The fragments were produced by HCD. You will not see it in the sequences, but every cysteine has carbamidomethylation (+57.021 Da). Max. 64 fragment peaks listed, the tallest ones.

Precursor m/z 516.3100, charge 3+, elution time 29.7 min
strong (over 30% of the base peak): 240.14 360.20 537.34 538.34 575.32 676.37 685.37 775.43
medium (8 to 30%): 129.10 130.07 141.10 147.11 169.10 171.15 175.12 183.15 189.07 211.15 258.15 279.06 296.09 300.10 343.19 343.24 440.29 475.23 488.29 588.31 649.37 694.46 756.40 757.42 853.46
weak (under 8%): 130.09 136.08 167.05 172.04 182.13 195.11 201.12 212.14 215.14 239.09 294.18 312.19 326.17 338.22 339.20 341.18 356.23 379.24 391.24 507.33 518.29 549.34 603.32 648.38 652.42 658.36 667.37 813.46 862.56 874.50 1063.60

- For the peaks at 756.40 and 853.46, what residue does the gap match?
  Gap: 97.06 | Match: proline (P) | Residue mass: 97.05

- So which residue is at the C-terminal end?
  Arginine, R.

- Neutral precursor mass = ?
  A neutral mass of 1545.908 Da follows from (m/z − 1.00728) × 3.

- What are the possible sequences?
  * KQVKPLPAPLDGQR (confidence 0.99)

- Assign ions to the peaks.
  y_1	175.12
b_2-NH3	240.14
int(PLD)	326.17
b_3-H2O	338.22
b_3-NH3	339.20
y_6++	343.19
b_3	356.23
y_3	360.20
int(PLPA)	379.24
y_4	475.23
y_5	588.31
y_6	685.37
b_6	694.46
y_7	756.40
y_8	853.46
b_8	862.56
y_10	1063.60

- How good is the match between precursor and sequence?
  Calculation gives m/z 516.3070, hence an error of +5.8 ppm.

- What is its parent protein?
  U4/U6 small nuclear ribonucleoprotein Prp31 (PRPF31, Q8WWY3), residues 338 to 351.

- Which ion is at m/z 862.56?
  The ion at m/z 862.56 is b_8, corresponding to the first 8 residues (KQVKPLPA), charge 1+.